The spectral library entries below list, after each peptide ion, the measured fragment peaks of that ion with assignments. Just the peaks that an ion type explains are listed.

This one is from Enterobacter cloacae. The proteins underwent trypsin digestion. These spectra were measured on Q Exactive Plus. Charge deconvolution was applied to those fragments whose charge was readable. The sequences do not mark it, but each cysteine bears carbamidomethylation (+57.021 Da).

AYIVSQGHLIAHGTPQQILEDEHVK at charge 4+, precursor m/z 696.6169
207.113=815 a2
213.159=84 internal IV
226.120=125 internal PQ
235.108=586 b2
246.182=61 y2
348.193=236 b3
354.179=176 internal PQQ
383.242=101 y3
511.178=58 internal EDEH
512.284=167 y4
627.314=199 y5
756.353=350 y6
779.739=110 y21³⁺
850.447=169 y23³⁺
869.439=999 y7
901.469=229 b17²⁺
964.514=60 y17²⁺
982.521=427 y8
1092.577=77 y9-H2O
1110.576=195 y9
1317.676=78 y11-H2O
1335.691=649 y11
1673.875=467 b16
2320.193=126 y21-NH3
2419.268=77 y22-NH3
2436.270=209 y22
2549.357=167 y23
Reliability: almost certain, 99%

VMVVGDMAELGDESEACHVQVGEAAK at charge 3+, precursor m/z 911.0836
199.145=56 internal VV
201.088=51 internal AE
203.122=548 a2
218.150=54 y2
231.117=999 b2
272.125=59 internal VGD
289.187=110 y3
304.098=44 internal GDM
330.185=502 b3
332.128=34 internal MAE
371.192=55 internal VVGD
387.209=32 internal MVVG
475.254=269 y5
574.322=135 y6
601.306=41 b6
685.359=69 y7-NH3
693.332=38 y13²⁺
702.385=189 y7
801.453=135 y8
938.509=95 y9
1098.538=175 y10
1143.002=41 y22-H2O²⁺
1169.575=219 y11
1385.654=165 y13
1514.698=165 y14
1629.731=159 y15
1686.743=882 y16
1799.828=674 y17
1910.855=105 y18-H2O
1928.868=289 y18
1982.893=37 y19-NH3
1999.907=469 y19
2130.941=295 y20
2245.964=72 y21
2285.996=83 y22-NH3
2302.999=957 y22
2402.065=604 y23
Reliability: almost certain, 99%

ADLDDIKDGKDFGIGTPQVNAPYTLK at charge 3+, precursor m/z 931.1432
201.123=25 internal DL-CO
226.118=65 internal PQ
228.134=17 internal QV
229.118=23 internal DL
260.196=20 y2
300.154=48 b3
325.187=21 internal PQV
344.146=61 internal DLD
361.245=21 y3
362.171=23 internal PYT
415.183=48 b4
510.267=23 internal PQVNA
512.199=31 b5-H2O
530.209=93 b5
615.297=16 a6
616.339=17 y11²⁺
621.361=160 y5
643.287=34 b6
692.401=52 y6
806.444=132 y7
886.414=42 b8
905.513=160 y8
1033.557=40 y9
1075.061=15 y20²⁺
1113.601=57 y10-NH3
1130.622=999 y10
1186.560=20 b11
1231.667=45 y11
1288.694=213 y12
1643.792=40 b16-H2O
1661.799=115 b16
Reliability: almost certain, 99%